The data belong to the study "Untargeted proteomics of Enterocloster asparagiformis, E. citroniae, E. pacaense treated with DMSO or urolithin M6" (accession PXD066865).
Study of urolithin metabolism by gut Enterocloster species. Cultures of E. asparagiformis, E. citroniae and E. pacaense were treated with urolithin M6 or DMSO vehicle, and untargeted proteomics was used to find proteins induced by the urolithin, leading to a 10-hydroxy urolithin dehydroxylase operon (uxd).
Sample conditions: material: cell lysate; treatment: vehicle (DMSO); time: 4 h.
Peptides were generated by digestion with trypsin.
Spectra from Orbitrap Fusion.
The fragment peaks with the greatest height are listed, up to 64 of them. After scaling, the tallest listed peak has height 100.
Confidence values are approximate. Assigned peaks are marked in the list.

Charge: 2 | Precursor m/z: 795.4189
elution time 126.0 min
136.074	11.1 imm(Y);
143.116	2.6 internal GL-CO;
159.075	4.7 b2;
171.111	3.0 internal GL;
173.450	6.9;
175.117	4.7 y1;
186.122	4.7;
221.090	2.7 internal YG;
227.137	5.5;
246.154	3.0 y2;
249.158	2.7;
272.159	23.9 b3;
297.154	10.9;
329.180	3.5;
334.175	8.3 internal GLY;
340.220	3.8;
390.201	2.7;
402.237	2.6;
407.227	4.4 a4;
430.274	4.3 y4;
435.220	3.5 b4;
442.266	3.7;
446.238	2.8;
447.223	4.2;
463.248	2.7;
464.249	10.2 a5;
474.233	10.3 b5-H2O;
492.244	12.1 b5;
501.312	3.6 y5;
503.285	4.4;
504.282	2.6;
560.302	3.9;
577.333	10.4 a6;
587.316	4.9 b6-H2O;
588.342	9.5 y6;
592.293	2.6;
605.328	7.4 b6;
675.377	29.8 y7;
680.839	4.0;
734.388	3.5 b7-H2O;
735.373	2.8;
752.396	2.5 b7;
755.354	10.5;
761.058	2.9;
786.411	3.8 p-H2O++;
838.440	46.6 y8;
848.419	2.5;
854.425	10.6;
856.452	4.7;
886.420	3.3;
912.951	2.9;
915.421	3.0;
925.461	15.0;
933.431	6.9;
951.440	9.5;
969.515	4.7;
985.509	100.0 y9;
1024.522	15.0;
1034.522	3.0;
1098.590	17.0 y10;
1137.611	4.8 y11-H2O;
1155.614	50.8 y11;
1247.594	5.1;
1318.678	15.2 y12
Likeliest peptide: TGLYGIFYSSAALAR
How sure: 0.99
Runners-up: none
Chemical formula: C74H112N18O21
Monoisotopic mass: 1588.8249 Da
Backbone bonds with an ion: 12 of 14
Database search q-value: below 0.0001
Precursor neutral mass: 1588.823 Da